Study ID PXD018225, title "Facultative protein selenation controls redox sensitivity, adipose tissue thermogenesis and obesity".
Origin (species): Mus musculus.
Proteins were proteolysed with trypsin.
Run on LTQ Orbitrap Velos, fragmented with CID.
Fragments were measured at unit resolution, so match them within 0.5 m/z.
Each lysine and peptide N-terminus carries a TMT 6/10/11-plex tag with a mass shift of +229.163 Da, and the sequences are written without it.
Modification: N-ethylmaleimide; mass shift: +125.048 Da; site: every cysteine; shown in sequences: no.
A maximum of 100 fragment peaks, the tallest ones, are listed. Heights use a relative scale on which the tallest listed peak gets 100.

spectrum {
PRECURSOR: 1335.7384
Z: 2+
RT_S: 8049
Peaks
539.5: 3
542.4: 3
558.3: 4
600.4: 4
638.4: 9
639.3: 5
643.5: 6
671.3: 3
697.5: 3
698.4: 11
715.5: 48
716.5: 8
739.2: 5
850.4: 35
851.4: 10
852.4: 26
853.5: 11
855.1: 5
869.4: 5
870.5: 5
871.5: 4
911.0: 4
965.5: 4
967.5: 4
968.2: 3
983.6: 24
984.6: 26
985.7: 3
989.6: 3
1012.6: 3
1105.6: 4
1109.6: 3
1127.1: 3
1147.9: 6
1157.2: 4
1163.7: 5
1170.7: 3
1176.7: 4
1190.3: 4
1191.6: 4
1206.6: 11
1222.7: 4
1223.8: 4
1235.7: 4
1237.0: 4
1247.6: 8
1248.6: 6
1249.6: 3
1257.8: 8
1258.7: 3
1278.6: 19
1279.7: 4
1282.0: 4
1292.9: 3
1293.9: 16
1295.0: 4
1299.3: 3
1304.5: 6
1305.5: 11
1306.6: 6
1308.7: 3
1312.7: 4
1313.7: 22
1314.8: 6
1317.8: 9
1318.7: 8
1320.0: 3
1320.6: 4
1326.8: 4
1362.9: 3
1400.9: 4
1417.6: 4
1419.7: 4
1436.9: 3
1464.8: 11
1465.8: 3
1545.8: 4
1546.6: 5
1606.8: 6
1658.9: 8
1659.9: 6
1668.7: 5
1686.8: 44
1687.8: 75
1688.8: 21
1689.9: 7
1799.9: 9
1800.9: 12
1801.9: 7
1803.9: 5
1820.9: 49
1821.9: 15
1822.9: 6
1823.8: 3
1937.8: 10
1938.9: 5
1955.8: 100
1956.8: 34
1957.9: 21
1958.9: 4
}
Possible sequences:
1. TLRDPSLPLLELQDIMTSVSGR 0.99
Formula: C113[13C]4H201N30[15N]O37S | Calculated monoisotopic mass: 2669.4625 Da | Precursor mass error: -0.1 ppm | Intensity explained: 41% | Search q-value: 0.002 | Source protein: Acetyl-CoA carboxylase 1 (Acaca, Q5SWU9) | Taxon: Mus musculus | Observed mass: 2669.462 Da
Labelled peaks: {"y8": 850.4, "y9": 965.5, "y11": 1206.6, "y15": 1658.9, "y18": 1955.8, "y21²⁺": 1170.7, "b3": 600.4, "b4": 715.5, "b7": 1012.6, "b8": 1109.6, "b9": 1222.7, "b11": 1464.8, "b14": 1820.9, "b4-H2O": 697.5, "b4-NH3": 698.4, "b10-H2O": 1317.8, "a7": 984.6, "a11": 1436.9, "precursor-H2O²⁺": 1326.8, "b4 isotope": 716.5, "y8 isotope": 851.4, "b9 isotope": 1223.8, "b11 isotope": 1465.8, "y15 isotope": 1659.9, "b14 isotope": 1821.9, "y18 isotope": 1956.8}